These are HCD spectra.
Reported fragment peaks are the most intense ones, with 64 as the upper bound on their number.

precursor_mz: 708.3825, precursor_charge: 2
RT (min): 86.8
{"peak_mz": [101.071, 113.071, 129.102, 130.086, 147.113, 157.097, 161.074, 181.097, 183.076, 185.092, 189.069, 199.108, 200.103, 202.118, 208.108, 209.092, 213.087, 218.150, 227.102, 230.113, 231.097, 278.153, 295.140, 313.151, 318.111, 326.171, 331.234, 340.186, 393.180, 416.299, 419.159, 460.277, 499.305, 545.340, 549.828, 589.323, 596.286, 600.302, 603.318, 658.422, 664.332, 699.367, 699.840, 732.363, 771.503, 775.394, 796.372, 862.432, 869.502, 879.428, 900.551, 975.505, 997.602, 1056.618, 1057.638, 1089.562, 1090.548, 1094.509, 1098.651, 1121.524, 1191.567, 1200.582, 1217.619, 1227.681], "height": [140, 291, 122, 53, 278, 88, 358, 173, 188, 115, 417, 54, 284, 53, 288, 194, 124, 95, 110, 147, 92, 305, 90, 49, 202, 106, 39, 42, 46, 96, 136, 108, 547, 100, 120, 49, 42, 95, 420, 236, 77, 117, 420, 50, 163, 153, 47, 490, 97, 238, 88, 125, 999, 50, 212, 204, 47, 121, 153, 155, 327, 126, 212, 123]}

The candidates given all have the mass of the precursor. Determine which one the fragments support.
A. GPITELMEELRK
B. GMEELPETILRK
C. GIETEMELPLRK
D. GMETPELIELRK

D, peptide GMETPELIELRK. Looking at matched b and y ions, we get 3 for A, 7 for B, 2 for C and 13 for D.

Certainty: 99%
Ion assignments:
ion	m/z
y1	147.113
y3	416.299
y4	545.340
y5	658.422
y6	771.503
y7	900.551
y8	997.602
y8++	499.305
y9	1098.651
y9++	549.828
b2	189.069
b3	318.111
b4	419.159
y1-H2O	129.102
y1-NH3	130.086
a2	161.074
int PEL	340.186